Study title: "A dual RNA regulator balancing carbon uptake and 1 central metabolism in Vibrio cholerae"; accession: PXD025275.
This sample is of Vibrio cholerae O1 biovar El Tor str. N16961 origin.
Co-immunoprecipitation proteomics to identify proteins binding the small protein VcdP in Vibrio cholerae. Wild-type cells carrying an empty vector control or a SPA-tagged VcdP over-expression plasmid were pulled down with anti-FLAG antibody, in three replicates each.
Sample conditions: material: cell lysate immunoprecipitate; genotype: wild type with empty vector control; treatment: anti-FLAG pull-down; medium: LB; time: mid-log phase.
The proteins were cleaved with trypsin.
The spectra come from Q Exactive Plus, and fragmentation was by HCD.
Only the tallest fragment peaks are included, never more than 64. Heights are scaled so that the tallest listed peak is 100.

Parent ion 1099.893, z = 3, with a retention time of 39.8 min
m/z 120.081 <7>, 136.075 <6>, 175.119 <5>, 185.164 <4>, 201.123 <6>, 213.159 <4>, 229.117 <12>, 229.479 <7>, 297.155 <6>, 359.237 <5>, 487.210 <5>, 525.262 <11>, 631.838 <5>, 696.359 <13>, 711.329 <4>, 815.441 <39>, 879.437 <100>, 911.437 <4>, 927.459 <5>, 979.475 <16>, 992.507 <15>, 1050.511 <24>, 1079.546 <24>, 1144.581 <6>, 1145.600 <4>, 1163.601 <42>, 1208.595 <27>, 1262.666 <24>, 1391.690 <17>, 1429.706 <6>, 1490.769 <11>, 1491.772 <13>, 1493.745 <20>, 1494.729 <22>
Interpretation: VIAGSEGHDIAIVEVGGTVGDIESLPFM(ox)EAIR, probable
PTMs: oxidation on M28
Calculated mass: 3296.6599 Da
From protein: CTP synthase (pyrG, Q9KPC4)
Protein positions: 127-158
Neutral mass: 3296.657 Da
Fragment assignments: 175.12 = y1, 359.24 = y3, 879.44 = y7, 992.51 = y8, 1079.55 = y9, 1208.60 = y10, 1493.75 = y13, 213.16 = b2, 979.48 = b10, 1050.51 = b11, 1163.60 = b12, 1262.67 = b13, 631.84 = b13++, 1391.69 = b14, 696.36 = b14++, 1490.77 = b15, 815.44 = y7-CH4SO, 1145.60 = b12-H2O, 1144.58 = b24-H2O++, 185.16 = a2, 201.12 = internal-TV, 229.12 = internal-DI, 120.08 = imm. F, 1491.77 = b15 13C